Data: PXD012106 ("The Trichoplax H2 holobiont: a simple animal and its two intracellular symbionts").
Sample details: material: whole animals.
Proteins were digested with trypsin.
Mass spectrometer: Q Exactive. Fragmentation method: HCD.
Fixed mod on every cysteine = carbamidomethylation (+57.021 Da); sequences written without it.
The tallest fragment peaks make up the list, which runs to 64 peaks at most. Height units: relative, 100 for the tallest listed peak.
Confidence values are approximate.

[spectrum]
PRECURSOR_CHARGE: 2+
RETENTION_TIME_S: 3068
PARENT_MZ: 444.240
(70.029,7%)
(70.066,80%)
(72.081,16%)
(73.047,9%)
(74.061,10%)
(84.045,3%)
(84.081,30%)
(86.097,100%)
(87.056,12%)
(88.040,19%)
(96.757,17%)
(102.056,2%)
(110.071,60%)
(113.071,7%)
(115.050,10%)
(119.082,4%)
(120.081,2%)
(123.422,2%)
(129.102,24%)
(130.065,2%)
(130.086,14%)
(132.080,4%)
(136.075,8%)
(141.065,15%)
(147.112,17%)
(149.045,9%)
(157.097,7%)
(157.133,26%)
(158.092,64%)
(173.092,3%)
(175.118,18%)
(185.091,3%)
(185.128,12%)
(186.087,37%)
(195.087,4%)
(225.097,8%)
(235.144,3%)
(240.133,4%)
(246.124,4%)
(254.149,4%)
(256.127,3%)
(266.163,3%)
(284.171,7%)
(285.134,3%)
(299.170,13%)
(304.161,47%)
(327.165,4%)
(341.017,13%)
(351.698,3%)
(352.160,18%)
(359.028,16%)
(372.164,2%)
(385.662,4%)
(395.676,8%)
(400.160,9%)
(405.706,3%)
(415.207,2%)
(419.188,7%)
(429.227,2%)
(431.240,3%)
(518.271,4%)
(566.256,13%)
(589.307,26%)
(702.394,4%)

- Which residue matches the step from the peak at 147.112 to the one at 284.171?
  They sit 137.059 apart, and that matches histidine (H) (residue mass 137.059).

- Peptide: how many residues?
  The peptide has 8 residues.

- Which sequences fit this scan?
  NAIASFHK 0.99

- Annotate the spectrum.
  imm L/I 86.097
a2+ 158.092
imm H 110.071
b2+ 186.087
imm K-NH3 84.081
y5+ 589.307
AI-CO internal 157.133
y1-H2O+ 129.102
y1+ 147.112
y1-NH3+ 130.086
b3+ 299.170
AI internal 185.128
a1+ 87.056
y2+ 284.171
y6+ 702.394
y4+ 518.271
y6++ 351.698
FH internal 285.134
y3+ 431.240
SFH internal 372.164
imm F 120.081